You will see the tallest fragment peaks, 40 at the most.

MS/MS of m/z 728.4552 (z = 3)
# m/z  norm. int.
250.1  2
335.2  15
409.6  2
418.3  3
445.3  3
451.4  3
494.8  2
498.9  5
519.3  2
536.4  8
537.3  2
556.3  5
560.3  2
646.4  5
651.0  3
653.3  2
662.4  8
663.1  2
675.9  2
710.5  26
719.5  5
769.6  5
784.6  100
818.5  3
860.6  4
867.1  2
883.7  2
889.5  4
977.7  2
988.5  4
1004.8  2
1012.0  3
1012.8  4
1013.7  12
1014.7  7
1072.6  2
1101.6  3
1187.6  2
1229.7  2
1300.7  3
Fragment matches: y(1) = 451.4 | y(3)²⁺ = 498.9 | y(4)²⁺ = 556.3 | y(6)²⁺ = 662.4 | y(8)²⁺ = 769.6 | y(10)²⁺ = 883.7 | b(1) = 418.3 | b(3) = 646.4 | b(5) = 860.6 | b(7) = 1072.6 | b(8) = 1187.6 | b(10)²⁺ = 867.1
Possible sequences: {"(tmtpro)-LIDTIPDDK(tmtpro)LK(tmtpro)": 0.99}
Modified residues: a TMTpro tag on the N-terminus, a TMTpro tag on K9 and a TMTpro tag on K11
Precursor error: +2.0 ppm
Bonds covered: 6 of 10
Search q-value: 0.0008
Protein: RecQ-like DNA helicase BLM (BLM, P54132)
Position in protein: 382-392
Protein's organism: Homo sapiens
Precursor neutral mass: 2182.344 Da
Stretches of unproven order: I2-D3, T4-I5, P6-D7, K9-L10

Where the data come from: Sample species: Homo sapiens. Sample conditions: strain: HEK293; material: streptavidin pulldown of cell lysate; extract: biotinylated proteins (BASU proximity labelling, streptavidin enrichment); mixed conditions: ZIKV sfRNA-BoxB or control RNA motif, Zika virus or mock infection. Cleaved with trypsin. MS/MS on Q Exactive HF, fragmentation by CID. MS2 resolution: low (0.5 m/z tolerance).